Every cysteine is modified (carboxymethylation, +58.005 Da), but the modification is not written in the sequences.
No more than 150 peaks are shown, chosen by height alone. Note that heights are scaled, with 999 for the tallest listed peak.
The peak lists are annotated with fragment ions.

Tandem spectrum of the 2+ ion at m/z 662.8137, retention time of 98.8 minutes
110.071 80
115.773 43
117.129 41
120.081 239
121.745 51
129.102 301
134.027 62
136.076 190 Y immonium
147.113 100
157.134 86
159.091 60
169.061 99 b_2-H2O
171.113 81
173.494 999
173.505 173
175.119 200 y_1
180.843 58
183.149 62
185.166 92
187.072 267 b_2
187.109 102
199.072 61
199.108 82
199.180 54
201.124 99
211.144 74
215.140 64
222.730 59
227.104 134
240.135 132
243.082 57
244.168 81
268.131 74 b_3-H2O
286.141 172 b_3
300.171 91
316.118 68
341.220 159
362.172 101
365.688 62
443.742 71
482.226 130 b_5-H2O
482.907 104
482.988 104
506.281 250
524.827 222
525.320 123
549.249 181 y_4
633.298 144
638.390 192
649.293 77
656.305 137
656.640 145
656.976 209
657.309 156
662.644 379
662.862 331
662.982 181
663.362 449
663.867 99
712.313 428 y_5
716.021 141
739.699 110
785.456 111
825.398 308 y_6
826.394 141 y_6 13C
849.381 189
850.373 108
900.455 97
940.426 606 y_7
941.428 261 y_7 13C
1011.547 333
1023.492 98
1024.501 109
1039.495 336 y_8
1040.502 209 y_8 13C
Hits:
- EGVVDIYNCVR 99%
Elemental formula: C56H89N15O20S; Explained intensity: 29%; Bond coverage: 7 of 10; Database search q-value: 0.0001; Protein's organism: Homo sapiens; Residues whose order the peaks leave open: E1-G2, N8-V10

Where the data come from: Biological source: Homo sapiens. Doxycycline-induced BirA-Rho GTPase, 50 uM biotin 16 h, RIPA lysis, streptavidin pulldown, gel stacking band, trypsin digestion, nanoLC 3 h gradient, Orbitrap Fusion HCD, Mascot search. Sample details: material: immortalized podocytes, streptavidin pulldown; treatment: BioID bait Cdc42; genotype: wild type. Peptides were generated by digestion with trypsin. Instrument of acquisition: Orbitrap Fusion.